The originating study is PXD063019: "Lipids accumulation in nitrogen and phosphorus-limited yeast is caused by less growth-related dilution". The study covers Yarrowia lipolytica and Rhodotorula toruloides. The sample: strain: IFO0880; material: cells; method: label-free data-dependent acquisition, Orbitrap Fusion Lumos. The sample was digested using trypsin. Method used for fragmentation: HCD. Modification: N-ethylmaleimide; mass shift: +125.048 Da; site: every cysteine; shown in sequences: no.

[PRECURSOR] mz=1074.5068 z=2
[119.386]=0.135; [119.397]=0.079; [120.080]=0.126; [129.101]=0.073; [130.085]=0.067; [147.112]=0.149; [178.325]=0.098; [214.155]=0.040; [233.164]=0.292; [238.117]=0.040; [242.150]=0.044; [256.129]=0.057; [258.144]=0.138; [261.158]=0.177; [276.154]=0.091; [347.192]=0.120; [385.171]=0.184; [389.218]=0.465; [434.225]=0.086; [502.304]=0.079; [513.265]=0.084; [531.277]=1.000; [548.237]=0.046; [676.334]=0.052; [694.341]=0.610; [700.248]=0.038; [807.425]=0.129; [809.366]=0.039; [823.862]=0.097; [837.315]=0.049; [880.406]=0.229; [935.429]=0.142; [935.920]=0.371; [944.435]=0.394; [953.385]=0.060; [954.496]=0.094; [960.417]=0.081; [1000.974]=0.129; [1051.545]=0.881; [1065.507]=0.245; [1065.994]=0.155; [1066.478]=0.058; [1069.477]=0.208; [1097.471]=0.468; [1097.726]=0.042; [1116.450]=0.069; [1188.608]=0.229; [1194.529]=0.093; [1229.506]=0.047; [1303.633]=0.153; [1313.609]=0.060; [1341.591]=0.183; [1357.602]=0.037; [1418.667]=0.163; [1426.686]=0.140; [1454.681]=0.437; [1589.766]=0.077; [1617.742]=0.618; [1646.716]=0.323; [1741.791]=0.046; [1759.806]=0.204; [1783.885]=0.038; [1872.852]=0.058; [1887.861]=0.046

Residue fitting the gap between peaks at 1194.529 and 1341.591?
Gap 147.062: phenylalanine (F), residue mass 147.068.

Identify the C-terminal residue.
Lysine, K.

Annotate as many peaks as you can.
y1 147.112
y2 276.154
y3 347.192
y4 434.225
y5 531.277
y6 694.341
y7 807.425
y8 954.496
y9 1051.545
y10 1188.608
y11 1303.633
y12 1418.667
y13 1646.716
y13^2 823.862
y14 1759.806
y14^2 880.406
y15 1887.861
y15^2 944.435
y16^2 1000.974
b2 261.158
b3 389.218
b4 502.304
b7 960.417
b8 1097.471
b9 1194.529
b10 1341.591
b11 1454.681
b12 1617.742
b12^2 809.366
b15 1872.852
y1-18 129.101
y1-17 130.085
y2-18 258.144
y5-18 513.265
y6-18 676.334
y14-18 1741.791
y15-18^2 935.429
y15-17^2 935.920
a2 233.164
a8 1069.477
a11 1426.686
precursor-18^2 1065.507
precursor-17^2 1065.994
LQ-28 internal 214.155
PSA-18 internal 238.117
LQ internal 242.150
PSA internal 256.129
PSAE internal 385.171
imm(F) 120.080

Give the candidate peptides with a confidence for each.
FLQLCDDHPFIYPSAEK
ID confidence: 99%